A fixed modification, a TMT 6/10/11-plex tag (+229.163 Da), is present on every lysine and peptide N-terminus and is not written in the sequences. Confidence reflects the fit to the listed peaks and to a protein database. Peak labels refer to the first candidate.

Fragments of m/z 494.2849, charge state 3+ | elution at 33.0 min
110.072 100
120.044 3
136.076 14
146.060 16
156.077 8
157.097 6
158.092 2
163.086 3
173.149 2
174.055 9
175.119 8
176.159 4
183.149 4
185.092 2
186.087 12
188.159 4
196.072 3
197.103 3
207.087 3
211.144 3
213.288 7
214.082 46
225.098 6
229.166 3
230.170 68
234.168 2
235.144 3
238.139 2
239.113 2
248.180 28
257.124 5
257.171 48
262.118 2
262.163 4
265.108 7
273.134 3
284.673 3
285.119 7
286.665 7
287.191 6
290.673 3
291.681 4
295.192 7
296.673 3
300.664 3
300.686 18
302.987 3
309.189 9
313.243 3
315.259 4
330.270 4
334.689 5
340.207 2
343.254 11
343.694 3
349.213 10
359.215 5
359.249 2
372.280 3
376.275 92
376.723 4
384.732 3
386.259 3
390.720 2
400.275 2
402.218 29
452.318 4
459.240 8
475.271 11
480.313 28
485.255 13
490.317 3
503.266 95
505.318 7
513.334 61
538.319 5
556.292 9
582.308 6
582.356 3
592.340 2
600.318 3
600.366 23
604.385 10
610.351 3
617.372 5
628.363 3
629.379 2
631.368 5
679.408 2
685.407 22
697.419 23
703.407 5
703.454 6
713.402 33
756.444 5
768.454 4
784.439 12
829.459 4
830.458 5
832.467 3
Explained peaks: 110.072 immonium H, 157.097 int PS-CO, 183.149 int PL-CO, 185.092 int PS, 197.103 int SH-CO, 207.087 int SH-H2O, 211.144 int PL, 225.098 int SH, 230.170 intact tag, 257.171 y2(2+), 287.191 b1, 291.681 y3-H2O(2+), 300.686 y3(2+), 340.207 y4-H2O(2+), 349.213 y4(2+), 359.249 y1-NH3, 376.275 y1, 384.732 y5(2+), 402.218 b2, 475.271 a3, 485.255 b3-H2O, 503.266 b3, 513.334 y2, 582.308 b4-H2O, 582.356 y3-H2O, 600.318 b4, 600.366 y3, 679.408 y4-H2O, 685.407 a5, 697.419 y4, 713.402 b5, 756.444 a6, 768.454 y5, 784.439 b6
Best candidate: GDTPLAPSHK [99%]
PTMs: only the fixed ones
Molecular formula: C60[13C]8H111N15[15N]2O19
Monoisotopic mass: 1479.8451 Da
Error: -8.3 ppm
Matched intensity: 64%
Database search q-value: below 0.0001

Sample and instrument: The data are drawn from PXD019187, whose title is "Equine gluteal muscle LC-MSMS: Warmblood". Organism: Equus caballus. Snap-frozen gluteal muscle in RIPA buffer; FASP trypsin digest; C18 desalting; TMT10 labelling, pooled; OFFGEL fractionation into 12 fractions; EASY-nLC 1200 C18 nano-LC; Q Exactive HF-X, top 20 HCD. Sample details: strain: Warmblood; material: gluteus medius muscle; mixed groups: myofibrillar myopathy and control horses in one TMT10 set; extract: RIPA buffer protein extract, tryptic peptides. The digest was prepared with trypsin.